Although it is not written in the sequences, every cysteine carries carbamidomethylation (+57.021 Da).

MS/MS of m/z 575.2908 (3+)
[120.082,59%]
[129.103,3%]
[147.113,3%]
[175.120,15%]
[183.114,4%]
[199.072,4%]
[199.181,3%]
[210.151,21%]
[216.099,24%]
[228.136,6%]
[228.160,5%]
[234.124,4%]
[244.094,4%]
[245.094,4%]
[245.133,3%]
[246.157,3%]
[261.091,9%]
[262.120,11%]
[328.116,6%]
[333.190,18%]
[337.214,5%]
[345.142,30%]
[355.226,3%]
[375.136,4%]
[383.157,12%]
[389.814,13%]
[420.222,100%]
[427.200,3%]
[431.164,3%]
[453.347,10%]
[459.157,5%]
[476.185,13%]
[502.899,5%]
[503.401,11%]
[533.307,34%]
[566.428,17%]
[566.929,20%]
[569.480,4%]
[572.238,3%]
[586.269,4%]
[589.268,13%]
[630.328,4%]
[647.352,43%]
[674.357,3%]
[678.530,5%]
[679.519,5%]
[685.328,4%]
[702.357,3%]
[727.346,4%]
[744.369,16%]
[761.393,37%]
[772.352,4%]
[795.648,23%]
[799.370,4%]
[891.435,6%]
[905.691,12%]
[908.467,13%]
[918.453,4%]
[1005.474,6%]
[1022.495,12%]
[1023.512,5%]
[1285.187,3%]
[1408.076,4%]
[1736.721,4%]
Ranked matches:
#1 TNEMLLNFNNLSSAR (confident, 99%)
Matched intensity: 68%
Protein: KxDL motif-containing protein 1 (KXD1, Q9BQD3)
Order not shown by the fragments: T1-N2
Labelled peaks:
[120.082,59%] [imm F]
[129.103,3%] [unknown]
[147.113,3%] [unknown]
[175.120,15%] [y1]
[183.114,4%] [unknown]
[199.072,4%] [b2-NH3]
[199.181,3%] [unknown]
[210.151,21%] [unknown]
[216.099,24%] [b2]
[228.136,6%] [internal LN]
[228.160,5%] [unknown]
[234.124,4%] [internal NF-CO]
[244.094,4%] [internal NE]
[245.094,4%] [unknown]
[245.133,3%] [internal ML]
[246.157,3%] [y2]
[261.091,9%] [internal EM]
[262.120,11%] [internal NF]
[328.116,6%] [b3-NH3]
[333.190,18%] [y3]
[337.214,5%] [unknown]
[345.142,30%] [b3]
[355.226,3%] [unknown]
[375.136,4%] [internal NEM]
[383.157,12%] [unknown]
[389.814,13%] [unknown]
[420.222,100%] [y4]
[427.200,3%] [unknown]
[431.164,3%] [unknown]
[453.347,10%] [unknown]
[459.157,5%] [b4-NH3]
[476.185,13%] [b4]
[502.899,5%] [unknown]
[503.401,11%] [unknown]
[533.307,34%] [y5]
[566.428,17%] [unknown]
[566.929,20%] [unknown]
[569.480,4%] [unknown]
[572.238,3%] [b5-NH3]
[586.269,4%] [unknown]
[589.268,13%] [b5]
[630.328,4%] [y6-NH3]
[647.352,43%] [y6]
[674.357,3%] [a6]
[678.530,5%] [unknown]
[679.519,5%] [unknown]
[685.328,4%] [b6-NH3]
[702.357,3%] [b6]
[727.346,4%] [unknown]
[744.369,16%] [y7-NH3]
[761.393,37%] [y7]
[772.352,4%] [unknown]
[795.648,23%] [unknown]
[799.370,4%] [b7-NH3]
[891.435,6%] [y8-NH3]
[905.691,12%] [unknown]
[908.467,13%] [y8]
[918.453,4%] [unknown]
[1005.474,6%] [y9-NH3]
[1022.495,12%] [unknown]
[1023.512,5%] [unknown]
[1285.187,3%] [unknown]
[1408.076,4%] [unknown]
[1736.721,4%] [unknown]

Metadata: The specimen is from Homo sapiens. Digestion protease: trypsin. Ion dissociation was performed by HCD.